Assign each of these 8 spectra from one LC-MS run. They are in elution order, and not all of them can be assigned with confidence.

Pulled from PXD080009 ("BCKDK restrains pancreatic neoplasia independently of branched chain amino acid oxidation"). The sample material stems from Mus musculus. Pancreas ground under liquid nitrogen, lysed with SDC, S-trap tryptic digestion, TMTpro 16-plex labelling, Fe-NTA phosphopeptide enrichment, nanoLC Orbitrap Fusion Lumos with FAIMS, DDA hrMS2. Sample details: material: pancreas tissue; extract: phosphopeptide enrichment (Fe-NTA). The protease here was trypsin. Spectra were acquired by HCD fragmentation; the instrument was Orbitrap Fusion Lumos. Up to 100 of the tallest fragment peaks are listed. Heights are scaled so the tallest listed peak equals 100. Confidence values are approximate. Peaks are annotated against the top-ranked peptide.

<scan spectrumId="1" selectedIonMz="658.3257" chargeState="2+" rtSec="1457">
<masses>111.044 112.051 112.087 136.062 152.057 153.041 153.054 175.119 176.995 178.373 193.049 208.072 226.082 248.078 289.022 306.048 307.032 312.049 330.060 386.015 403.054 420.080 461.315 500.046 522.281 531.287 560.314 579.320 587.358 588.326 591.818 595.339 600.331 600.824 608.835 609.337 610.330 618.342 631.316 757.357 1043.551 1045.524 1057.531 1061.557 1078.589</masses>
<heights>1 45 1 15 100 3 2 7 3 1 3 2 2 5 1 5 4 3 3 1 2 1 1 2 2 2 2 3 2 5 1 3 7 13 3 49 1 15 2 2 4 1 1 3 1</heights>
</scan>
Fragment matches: imm(R-NH3) = 112.087; y1 = 175.119; b1 = 461.315; b9-H3PO4++ = 522.281; b3-H3PO4 = 587.358; parent-H3PO4++ = 609.337; y7 = 631.316; y9-H3PO4 = 757.357; b9-H3PO4 = 1043.551
Match: [+304.2071]-RGS[+79.9663]AGGVGDR
Confidence: 0.90
Also possible: none
From protein: Protein TMED8 (Tmed8, Q3UHI4)
Organism: Mus musculus

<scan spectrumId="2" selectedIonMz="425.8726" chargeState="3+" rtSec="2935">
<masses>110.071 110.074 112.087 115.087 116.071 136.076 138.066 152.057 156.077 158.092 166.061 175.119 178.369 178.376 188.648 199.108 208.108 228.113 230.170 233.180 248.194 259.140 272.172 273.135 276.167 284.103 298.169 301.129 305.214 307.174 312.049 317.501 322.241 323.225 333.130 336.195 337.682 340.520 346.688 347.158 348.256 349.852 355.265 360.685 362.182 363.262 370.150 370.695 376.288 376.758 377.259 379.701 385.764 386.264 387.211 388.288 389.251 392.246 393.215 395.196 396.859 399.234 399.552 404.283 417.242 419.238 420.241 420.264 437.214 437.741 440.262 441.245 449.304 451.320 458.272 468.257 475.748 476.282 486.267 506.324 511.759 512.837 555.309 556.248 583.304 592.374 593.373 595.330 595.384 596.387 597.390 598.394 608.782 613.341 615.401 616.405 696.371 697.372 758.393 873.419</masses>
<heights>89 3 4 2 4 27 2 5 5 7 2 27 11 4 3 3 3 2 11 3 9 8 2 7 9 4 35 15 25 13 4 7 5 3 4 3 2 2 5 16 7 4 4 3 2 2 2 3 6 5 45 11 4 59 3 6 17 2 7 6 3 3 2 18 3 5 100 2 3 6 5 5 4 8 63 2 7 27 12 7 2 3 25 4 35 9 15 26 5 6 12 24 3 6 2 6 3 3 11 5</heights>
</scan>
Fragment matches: imm(H) = 110.071; imm(R-NH3) = 112.087; imm(Y) = 136.076; y1-NH3 = 158.092; y1 = 175.119; y2-NH3 = 259.140; internal-YH-CO = 273.135; y2 = 276.167; y5-H3PO4++ = 298.169; internal-YH = 301.129; whole tag = 305.214; y5++ = 347.158; b3++ = 360.685; y6-H3PO4++ = 379.701; y3 = 389.251; a1 = 392.246; parent-H3PO4+++ = 393.215; b4-H3PO4++ = 395.196; b1 = 420.241; y4-H3PO4 = 458.272; a2 = 555.309; y4 = 556.248; b2 = 583.304; y5-H3PO4 = 595.330; y6-H3PO4 = 758.393
Match: [+304.2071]-DYHS[+79.9663]LTR
Confidence: 0.99
Also possible: none
From protein: Integrin beta-4 (Itgb4, A2A863)
Organism: Mus musculus

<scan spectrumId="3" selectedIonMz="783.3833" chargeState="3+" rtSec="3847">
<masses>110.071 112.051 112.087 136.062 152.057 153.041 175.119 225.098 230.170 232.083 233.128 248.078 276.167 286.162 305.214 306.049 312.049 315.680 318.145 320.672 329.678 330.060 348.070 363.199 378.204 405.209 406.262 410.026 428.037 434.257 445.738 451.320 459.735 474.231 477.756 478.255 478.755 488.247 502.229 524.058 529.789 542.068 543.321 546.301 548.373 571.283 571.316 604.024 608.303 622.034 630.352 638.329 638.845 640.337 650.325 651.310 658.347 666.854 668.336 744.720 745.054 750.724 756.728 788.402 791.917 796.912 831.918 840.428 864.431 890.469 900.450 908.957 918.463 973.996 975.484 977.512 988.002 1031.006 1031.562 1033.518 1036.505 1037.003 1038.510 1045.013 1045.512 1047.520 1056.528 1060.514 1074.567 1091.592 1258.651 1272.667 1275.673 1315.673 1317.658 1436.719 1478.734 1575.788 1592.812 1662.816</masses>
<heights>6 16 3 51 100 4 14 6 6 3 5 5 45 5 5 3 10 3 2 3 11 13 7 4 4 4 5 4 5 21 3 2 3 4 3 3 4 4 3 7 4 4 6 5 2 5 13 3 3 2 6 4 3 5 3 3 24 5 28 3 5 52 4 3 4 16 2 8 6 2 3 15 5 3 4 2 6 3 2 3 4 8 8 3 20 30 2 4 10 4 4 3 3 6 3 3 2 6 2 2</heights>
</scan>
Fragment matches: imm(H) = 110.071; imm(R-NH3) = 112.087; y1 = 175.119; internal-HS = 225.098; y2 = 276.167; b2++ = 286.162; whole tag = 305.214; internal-PYG = 318.145; b3-H2O++ = 320.672; b3++ = 329.678; b4++ = 378.204; y3 = 405.209; a1 = 406.262; b1 = 434.257; b5++ = 459.735; y4-H3PO4 = 474.231; b6++ = 488.247; internal-PYGPS = 502.229; a2 = 543.321; y10-H3PO4++ = 546.301; y5-H3PO4 = 571.283; b2 = 571.316; a3 = 630.352; b3-H2O = 640.337; b3 = 658.347; y13-H3PO4++ = 666.854; y6-H3PO4 = 668.336; parent-H3PO4+++ = 750.724; b12++ = 791.917; y15-H3PO4++ = 796.912; a5 = 890.469; b5-H2O = 900.450; y17-H3PO4++ = 908.957; b5 = 918.463; b6 = 975.484; b16-H3PO4++ = 988.002; y10-H3PO4 = 1091.592; y12-H3PO4 = 1275.673; y15-H3PO4 = 1592.812
Match: [+304.2071]-EHSPYGPSPLGRPPS[+79.9663]ETR
Confidence: 0.99
Also possible: none
From protein: Melanoma inhibitory activity protein 2 (Mia2, Q91ZV0)
Organism: Mus musculus

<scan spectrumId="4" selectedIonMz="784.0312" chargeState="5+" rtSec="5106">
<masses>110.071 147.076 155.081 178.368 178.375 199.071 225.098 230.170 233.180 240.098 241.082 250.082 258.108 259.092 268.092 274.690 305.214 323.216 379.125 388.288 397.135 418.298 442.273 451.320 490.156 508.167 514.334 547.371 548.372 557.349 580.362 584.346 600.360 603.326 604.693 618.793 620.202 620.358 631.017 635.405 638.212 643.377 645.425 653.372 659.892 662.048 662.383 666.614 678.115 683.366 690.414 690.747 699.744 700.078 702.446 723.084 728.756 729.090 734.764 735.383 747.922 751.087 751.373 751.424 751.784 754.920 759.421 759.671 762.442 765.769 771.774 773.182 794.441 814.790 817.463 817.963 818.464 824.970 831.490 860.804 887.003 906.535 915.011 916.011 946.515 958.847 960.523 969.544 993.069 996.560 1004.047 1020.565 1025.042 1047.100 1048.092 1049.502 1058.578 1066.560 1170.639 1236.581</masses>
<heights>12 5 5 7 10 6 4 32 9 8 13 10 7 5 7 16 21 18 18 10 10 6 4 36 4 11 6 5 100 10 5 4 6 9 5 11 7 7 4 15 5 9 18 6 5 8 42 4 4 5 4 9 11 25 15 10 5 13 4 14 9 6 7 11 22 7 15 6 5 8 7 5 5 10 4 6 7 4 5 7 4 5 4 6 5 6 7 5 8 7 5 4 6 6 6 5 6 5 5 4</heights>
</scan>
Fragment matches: y2++ = 274.690; whole tag = 305.214; y3++ = 323.216; b1 = 418.298; y1 = 451.320; y2 = 548.372; b5++ = 584.346; b8+++ = 604.693; b3 = 620.358; y3 = 645.425; y4 = 702.446; b4 = 735.383; y5 = 831.490; b8++ = 906.535; y6 = 946.515; y12-H3PO4++ = 960.523; y13-H3PO4++ = 1004.047
Match: [+304.2071]-LSDDK[+304.2071]PK[+304.2071]DSK[+304.2071]S[+79.9663]EETLDEGPPK[+304.2071]
Confidence: 0.45
Also possible: [+304.2071]-LSDDK[+304.2071]PK[+304.2071]DS[+79.9663]K[+304.2071]SEETLDEGPPK[+304.2071] (0.35); [+304.2071]-LSDDK[+304.2071]PK[+304.2071]DSK[+304.2071]SEET[+79.9663]LDEGPPK[+304.2071] (0.20)
From protein: Peptidyl-prolyl cis-trans isomerase FKBP3 (Fkbp3, Q62446)
Organism: Mus musculus

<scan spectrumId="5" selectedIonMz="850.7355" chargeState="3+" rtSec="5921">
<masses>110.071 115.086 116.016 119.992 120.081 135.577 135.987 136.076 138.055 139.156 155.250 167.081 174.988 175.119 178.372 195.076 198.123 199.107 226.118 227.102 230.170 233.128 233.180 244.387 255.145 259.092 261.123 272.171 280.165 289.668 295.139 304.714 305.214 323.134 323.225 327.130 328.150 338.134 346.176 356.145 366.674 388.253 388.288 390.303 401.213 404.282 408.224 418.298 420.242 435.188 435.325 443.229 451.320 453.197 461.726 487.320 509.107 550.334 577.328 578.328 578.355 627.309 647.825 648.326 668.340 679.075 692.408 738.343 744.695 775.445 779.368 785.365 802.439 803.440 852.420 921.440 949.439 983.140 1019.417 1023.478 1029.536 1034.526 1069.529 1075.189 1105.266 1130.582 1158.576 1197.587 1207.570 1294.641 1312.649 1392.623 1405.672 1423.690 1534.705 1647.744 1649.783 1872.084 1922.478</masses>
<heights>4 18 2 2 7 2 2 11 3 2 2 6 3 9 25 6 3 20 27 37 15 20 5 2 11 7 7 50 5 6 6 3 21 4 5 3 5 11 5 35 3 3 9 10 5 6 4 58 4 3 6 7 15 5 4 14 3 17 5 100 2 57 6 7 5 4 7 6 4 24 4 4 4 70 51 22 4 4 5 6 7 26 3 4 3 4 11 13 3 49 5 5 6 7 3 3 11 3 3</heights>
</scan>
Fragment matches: imm(Y) = 136.076; y1 = 175.119; internal-PQ-CO = 198.123; internal-PE-CO = 199.107; internal-PQ = 226.118; internal-PE = 227.102; internal-PY-CO = 233.128; y2-NH3 = 255.145; internal-EE = 259.092; internal-PY = 261.123; y2 = 272.171; whole tag = 305.214; internal-PEE-H2O = 338.134; internal-PEE = 356.145; a1 = 390.303; y3 = 401.213; b1 = 418.298; internal-PEEP = 453.197; a2 = 550.334; b2 = 578.328; y5 = 627.309; y11-H3PO4++ = 647.825; y11-H3PO4++ 13C = 648.326; y6-NH3 = 738.343; a4 = 775.445; b4 = 803.440; y7 = 852.420; y8-H3PO4 = 921.440; y8 = 1019.417; b6 = 1029.536; y9-H3PO4 = 1034.526; a7 = 1130.582; b7 = 1158.576; y10-H3PO4 = 1197.587; y11-H3PO4 = 1294.641; y11 = 1392.623; y12-H3PO4 = 1423.690; y14-H3PO4 = 1649.783
Match: [+304.2071]-LC[+57.0215]PQPEEPYLS[+79.9663]PQPEEPR
Confidence: 0.99
Also possible: none
From protein: Histone-lysine N-methyltransferase 2D (Kmt2d, Q6PDK2)
Organism: Mus musculus

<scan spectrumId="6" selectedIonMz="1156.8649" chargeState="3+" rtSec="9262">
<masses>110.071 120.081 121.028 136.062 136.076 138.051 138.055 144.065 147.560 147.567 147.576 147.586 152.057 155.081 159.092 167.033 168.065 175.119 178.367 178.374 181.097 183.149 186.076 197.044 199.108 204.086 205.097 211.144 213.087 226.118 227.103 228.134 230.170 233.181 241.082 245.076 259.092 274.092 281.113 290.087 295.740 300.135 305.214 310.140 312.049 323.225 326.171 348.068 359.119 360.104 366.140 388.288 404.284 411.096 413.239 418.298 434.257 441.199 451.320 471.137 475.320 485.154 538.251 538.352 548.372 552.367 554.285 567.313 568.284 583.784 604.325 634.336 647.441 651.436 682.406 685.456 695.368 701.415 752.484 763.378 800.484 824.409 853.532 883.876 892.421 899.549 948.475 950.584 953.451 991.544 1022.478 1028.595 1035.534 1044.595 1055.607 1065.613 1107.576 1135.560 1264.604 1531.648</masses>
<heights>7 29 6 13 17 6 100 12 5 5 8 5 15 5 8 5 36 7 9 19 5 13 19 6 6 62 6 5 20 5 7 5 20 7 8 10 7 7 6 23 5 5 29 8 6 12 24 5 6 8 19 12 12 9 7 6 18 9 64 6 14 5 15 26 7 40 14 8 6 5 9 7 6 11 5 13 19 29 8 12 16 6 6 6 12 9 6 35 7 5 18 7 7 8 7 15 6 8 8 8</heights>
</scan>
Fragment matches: imm(F) = 120.081; whole tag = 305.214; internal-PDP = 310.140; internal-DPI = 326.171; internal-DPID = 441.199; y1 = 451.320; internal-PDPID = 538.251; y2 = 552.367; y3 = 651.436; b3 = 695.368; y4 = 752.484; b4 = 824.409; y5 = 853.532; y6 = 950.584; b5 = 953.451; b6-H3PO4 = 1022.478; y7 = 1065.613; b7-H3PO4 = 1135.560; b8-H3PO4 = 1264.604
Match: [+304.2071]-QFDEES[+79.9663]LES[+79.9663]FSSMPDPIDPTTVTK[+304.2071]
Confidence: 0.55
Also possible: [+304.2071]-QFDEES[+79.9663]LESFS[+79.9663]SMPDPIDPTTVTK[+304.2071] (0.25); [+304.2071]-QFDEES[+79.9663]LESFSS[+79.9663]MPDPIDPTTVTK[+304.2071] (0.20)
From protein: Pericentriolar material 1 protein (Pcm1, Q9R0L6)
Organism: Mus musculus

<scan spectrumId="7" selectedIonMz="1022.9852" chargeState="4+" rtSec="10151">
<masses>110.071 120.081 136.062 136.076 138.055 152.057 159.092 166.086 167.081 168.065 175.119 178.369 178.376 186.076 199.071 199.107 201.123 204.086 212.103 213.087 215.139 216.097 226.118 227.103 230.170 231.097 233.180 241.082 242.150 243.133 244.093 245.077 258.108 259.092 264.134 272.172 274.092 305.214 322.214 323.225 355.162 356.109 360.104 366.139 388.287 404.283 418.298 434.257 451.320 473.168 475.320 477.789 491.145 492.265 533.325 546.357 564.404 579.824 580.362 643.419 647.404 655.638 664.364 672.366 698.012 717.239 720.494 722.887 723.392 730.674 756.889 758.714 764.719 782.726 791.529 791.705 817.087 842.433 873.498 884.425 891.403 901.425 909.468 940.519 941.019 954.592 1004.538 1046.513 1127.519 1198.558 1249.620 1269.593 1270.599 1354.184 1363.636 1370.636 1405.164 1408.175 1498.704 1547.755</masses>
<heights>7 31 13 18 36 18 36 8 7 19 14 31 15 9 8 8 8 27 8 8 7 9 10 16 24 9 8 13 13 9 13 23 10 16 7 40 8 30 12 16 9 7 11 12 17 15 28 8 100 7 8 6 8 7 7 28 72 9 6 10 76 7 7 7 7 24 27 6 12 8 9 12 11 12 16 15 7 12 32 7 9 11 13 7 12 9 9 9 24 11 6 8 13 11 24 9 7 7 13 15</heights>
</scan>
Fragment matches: imm(Y) = 136.076; imm(W) = 159.092; whole tag = 305.214; internal-DED = 360.104; b1 = 418.298; y1 = 451.320; internal-PEMD = 473.168; b2 = 475.320; internal-MDED = 491.145; b3 = 546.357; y2 = 564.404; b4 = 647.404; internal-PEMDED = 717.239; y4 = 720.494; y5 = 791.529; b6 = 873.498; y6 = 954.592; b7 = 1004.538; b10 = 1363.636; b12 = 1547.755
Match: [+304.2071]-LGATPEMDEDLAWDS[+79.9663]DNDSSSSSVLQYAGVLK[+304.2071]
Confidence: 0.15
Also possible: [+304.2071]-LGATPEMDEDLAWDSDNDS[+79.9663]SSSSVLQYAGVLK[+304.2071] (0.15); [+304.2071]-LGATPEMDEDLAWDSDNDSS[+79.9663]SSSVLQYAGVLK[+304.2071] (0.15); [+304.2071]-LGATPEMDEDLAWDSDNDSSS[+79.9663]SSVLQYAGVLK[+304.2071] (0.15)

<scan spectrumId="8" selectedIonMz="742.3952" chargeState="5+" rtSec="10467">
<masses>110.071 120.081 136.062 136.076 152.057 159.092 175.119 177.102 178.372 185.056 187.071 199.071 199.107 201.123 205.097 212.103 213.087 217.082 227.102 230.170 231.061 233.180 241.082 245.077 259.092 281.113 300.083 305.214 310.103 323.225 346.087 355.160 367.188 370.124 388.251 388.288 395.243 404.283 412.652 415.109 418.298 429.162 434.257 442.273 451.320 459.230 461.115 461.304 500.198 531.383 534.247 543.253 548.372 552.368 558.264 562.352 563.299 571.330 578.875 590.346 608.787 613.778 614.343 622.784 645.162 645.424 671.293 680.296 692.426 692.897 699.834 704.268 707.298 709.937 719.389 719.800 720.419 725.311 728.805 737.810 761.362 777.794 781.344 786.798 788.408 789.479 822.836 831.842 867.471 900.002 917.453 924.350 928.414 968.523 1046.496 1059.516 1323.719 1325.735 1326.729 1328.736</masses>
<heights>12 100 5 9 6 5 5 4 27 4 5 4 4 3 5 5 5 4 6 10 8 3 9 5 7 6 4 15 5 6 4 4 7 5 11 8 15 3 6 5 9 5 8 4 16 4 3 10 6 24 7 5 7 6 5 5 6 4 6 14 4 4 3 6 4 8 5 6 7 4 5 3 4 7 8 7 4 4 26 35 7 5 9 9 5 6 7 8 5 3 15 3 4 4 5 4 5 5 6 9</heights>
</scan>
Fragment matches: imm(F) = 120.081; whole tag = 305.214; y5++ = 395.243; y1 = 451.320; y9++ = 571.330; b3-H3PO4 = 614.343; y4 = 692.426; y11++ = 692.897; b4-H2O = 781.344; y5 = 789.479; y15++ = 900.002; b5-H2O = 928.414; b6 = 1059.516
Match: [+304.2071]-T[+79.9663]PESFLGPNAALVDLDSLVSRPGPTPPGSK[+304.2071]
Confidence: 0.85
Also possible: none
From protein: Epsin-1 (Epn1, Q80VP1)
Organism: Mus musculus